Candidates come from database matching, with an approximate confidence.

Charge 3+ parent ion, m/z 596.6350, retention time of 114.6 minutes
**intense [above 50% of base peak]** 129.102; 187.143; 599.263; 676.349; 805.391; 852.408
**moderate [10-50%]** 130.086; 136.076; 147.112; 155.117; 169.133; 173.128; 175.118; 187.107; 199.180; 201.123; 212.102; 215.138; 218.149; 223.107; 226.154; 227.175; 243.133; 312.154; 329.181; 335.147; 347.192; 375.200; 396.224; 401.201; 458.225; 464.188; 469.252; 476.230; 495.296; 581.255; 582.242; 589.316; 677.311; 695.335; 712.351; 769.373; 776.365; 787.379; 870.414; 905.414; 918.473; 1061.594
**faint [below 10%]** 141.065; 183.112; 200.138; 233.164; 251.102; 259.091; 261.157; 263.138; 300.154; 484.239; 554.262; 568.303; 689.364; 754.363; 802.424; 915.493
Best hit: [+26.0157]-KVDDDLGTIESLEEAK
Confidence: strong, 90%
PTMs: an acetaldehyde adduct on the N-terminus
Monoisotopic mass: 1786.8836 Da
Mass error: -0.3 ppm
Bonds covered: 13 of 15
Protein match: Myosin-10 (Myh10, Q61879)
Position in protein: 1379-1394
Organism: Mus musculus
Residues the ladder does not order: V2-D4
Fragment assignments: 129.102 is y1-H2O | 130.086 is y1-NH3 | 147.112 is y1 | 155.117 is b1 | 187.143 is internal TI-CO | 200.138 is y2-H2O | 201.123 is y2-NH3 | 215.138 is internal TI | 218.149 is y2 | 243.133 is internal IE | 259.091 is internal EE | 329.181 is y3-H2O | 347.192 is y3 | 401.201 is internal GTIE | 458.225 is y4-H2O | 476.230 is y4 | 484.239 is b4 | 581.255 is b5-H2O | 582.242 is b5-NH3 | 589.316 is y5 | 599.263 is b5 | 676.349 is y6 | 712.351 is b6 | 769.373 is b7 | 787.379 is y7-H2O | 805.391 is y7 | 852.408 is b8-H2O | 870.414 is b8 | 918.473 is y8

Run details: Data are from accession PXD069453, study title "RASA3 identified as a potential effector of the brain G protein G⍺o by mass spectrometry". Species of origin: Mus musculus. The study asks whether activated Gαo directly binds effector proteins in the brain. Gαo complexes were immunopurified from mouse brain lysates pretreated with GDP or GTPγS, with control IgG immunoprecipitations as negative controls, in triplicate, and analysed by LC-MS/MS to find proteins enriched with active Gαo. The sample: material: whole brain lysate immunoprecipitate; treatment: anti-Gαo IP, GTPγS; dose: 100 µM nucleotide; extract: gel plug in-gel tryptic digest. The peptides come from proteins digested with trypsin. Note that the instrument was Q Exactive Plus.